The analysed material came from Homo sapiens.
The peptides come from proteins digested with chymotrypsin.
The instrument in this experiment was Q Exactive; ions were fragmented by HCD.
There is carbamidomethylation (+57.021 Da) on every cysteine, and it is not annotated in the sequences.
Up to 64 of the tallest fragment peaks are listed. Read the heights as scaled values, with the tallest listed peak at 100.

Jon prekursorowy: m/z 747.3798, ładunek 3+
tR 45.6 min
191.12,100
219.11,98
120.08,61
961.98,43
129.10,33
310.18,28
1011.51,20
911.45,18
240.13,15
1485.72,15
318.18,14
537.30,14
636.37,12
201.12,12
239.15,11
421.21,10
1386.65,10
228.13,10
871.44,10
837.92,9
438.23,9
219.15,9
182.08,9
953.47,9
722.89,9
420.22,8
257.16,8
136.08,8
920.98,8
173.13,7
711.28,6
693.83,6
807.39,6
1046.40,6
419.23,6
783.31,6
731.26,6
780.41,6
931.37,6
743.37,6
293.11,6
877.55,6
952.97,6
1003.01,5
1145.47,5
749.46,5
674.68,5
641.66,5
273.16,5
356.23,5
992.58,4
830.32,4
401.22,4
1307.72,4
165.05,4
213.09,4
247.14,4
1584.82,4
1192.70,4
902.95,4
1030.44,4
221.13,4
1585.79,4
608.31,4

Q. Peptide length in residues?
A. Length: 19 residues.

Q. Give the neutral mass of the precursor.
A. 2239.118 Da, calculated as (m/z − 1.00728) × 3.

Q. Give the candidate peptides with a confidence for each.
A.
  AFVTFDDHDTVDKIVVQKY | 99%

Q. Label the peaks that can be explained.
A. 120.08 = immonium F | 136.08 = immonium Y | 173.13 = internal VT-CO | 182.08 = y1 | 191.12 = a2 | 201.12 = internal VT | 219.11 = b2 | 219.15 = internal FV-CO | 228.13 = internal VQ | 247.14 = internal FV | 257.16 = internal QK | 310.18 = y2 | 318.18 = b3 | 356.23 = internal VQK | 401.22 = b4-H2O | 419.23 = b4 | 420.22 = y3-H2O | 421.21 = y3-NH3 | 438.23 = y3 | 537.30 = y4 | 636.37 = y5 | 641.66 = y16+++ | 674.68 = y17+++ | 722.89 = y12++ | 749.46 = y6 | 780.41 = y13++ | 837.92 = y14++ | 877.55 = y7 | 902.95 = y15-NH3++ | 911.45 = y15++ | 952.97 = y16-H2O++ | 953.47 = y16-NH3++ | 961.98 = y16++ | 992.58 = y8 | 1003.01 = y17-NH3++ | 1011.51 = y17++ | 1192.70 = y10 | 1307.72 = y11